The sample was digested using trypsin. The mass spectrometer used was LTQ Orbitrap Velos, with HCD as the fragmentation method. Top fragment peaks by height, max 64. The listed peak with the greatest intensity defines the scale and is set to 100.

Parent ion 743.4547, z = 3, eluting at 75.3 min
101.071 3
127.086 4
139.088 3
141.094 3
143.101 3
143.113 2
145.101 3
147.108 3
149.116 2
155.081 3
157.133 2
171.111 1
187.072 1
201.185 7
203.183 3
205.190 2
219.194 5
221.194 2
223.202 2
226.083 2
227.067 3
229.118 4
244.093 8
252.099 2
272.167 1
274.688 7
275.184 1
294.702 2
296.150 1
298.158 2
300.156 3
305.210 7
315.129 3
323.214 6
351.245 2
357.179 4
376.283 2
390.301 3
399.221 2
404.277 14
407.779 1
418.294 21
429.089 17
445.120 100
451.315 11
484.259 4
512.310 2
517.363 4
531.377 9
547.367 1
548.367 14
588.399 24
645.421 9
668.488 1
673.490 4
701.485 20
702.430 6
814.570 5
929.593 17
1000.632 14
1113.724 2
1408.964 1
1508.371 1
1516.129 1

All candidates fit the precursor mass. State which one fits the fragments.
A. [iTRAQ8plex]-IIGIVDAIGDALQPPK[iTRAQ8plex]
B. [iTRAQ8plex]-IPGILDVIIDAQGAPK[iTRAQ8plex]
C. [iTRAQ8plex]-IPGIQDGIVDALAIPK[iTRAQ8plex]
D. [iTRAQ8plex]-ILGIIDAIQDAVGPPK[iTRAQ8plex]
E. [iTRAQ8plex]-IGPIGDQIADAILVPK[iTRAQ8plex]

It's D: [iTRAQ8plex]-ILGIIDAIQDAVGPPK[iTRAQ8plex]. A count of matched b and y ions gives 9 for A, 4 for B, 4 for C, 13 for D and 4 for E.

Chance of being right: 0.99
Explained peaks:
m/z 451.315: y_1
m/z 548.367: y_2
m/z 274.688: y_2^2
m/z 645.421: y_3
m/z 323.214: y_3^2
m/z 418.294: b_1
m/z 531.377: b_2
m/z 588.399: b_3
m/z 701.485: b_4
m/z 814.570: b_5
m/z 929.593: b_6
m/z 1000.632: b_7
m/z 1113.724: b_8
m/z 390.301: a_1
m/z 673.490: a_4
m/z 300.156: internal IDA
m/z 315.129: internal QDA
m/z 357.179: internal IQD
m/z 399.221: internal GIID
m/z 101.071: imm(Q)
m/z 305.210: intact tag
m/z 275.184: y_2^2+i